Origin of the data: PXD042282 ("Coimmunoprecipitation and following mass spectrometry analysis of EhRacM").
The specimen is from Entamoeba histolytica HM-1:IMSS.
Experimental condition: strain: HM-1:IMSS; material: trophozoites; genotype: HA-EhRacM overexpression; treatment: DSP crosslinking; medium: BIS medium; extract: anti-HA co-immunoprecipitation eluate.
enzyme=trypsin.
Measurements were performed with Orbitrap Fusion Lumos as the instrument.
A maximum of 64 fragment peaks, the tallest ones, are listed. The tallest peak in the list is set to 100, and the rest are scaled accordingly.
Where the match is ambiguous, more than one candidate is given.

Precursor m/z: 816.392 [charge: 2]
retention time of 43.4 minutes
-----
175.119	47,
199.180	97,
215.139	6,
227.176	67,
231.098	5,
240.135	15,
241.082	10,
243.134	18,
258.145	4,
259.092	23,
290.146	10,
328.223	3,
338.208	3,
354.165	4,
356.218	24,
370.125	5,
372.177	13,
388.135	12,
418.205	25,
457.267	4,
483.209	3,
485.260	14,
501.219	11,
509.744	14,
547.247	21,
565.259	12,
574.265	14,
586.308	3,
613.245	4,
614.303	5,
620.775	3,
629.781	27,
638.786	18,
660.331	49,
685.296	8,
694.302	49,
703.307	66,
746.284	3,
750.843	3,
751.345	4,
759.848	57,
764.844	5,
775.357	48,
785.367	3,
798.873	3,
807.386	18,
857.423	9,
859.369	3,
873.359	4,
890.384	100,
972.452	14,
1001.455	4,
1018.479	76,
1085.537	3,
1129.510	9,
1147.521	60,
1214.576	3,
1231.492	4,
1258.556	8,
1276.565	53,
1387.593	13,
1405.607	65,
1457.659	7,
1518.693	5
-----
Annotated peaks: {"y_1 +R": 175.119, "y_2 +D": 290.146, "y_3 +Q": 418.205, "y_4 +E": 547.247, "y_5 +L": 660.331, "y_6 +D": 775.357, "y_7 +D": 890.384, "y_8 +K": 1018.479, "y_8 2+": 509.744, "y_9 +E": 1147.521, "y_9 2+": 574.265, "y_10 +E": 1276.565, "y_10 2+": 638.786, "y_11 +E": 1405.607, "y_11 2+": 703.307, "y_12 +L": 1518.693, "y_12 2+": 759.848, "b_2 +LL": 227.176, "b_3 +E": 356.218, "b_4 +E": 485.260, "b_5 +E": 614.303, "b_7 +KD": 857.423, "b_8 +D": 972.452, "b_9 +L": 1085.537, "b_10 +E": 1214.576, "b_12 +QD": 1457.659, "y_7-NH3": 873.359, "y_8-NH3": 1001.455, "y_9-H2O": 1129.510, "y_9-H2O 2+": 565.259, "y_10-H2O": 1258.556, "y_10-H2O 2+": 629.781, "y_11-H2O": 1387.593, "y_11-H2O 2+": 694.302, "y_12-H2O 2+": 750.843, "b_3-H2O": 338.208, "a_2": 199.180, "a_3": 328.223, "a_4": 457.267, "a_5": 586.308, "p-H2O 2+": 807.386, "LE-CO internal": 215.139, "EE-CO internal": 231.098, "EK-H2O internal": 240.135, "EE-H2O internal": 241.082, "LE internal": 243.134, "EK internal": 258.145, "EE internal": 259.092, "LEE-H2O internal": 354.165, "EEE-H2O internal": 370.125, "LEE internal": 372.177, "EEE internal": 388.135, "LEEE internal": 501.219, "y_12-H2O 2+ isotope": 751.345}
Proposed sequence: LLEEEKDDLEQDR
Match confidence: firm
Modifications: none
Monoisotopic mass: 1630.7686 Da
Intensity explained: 97%
Taxon: Entamoeba histolytica
Order not fixed by the main ion series: none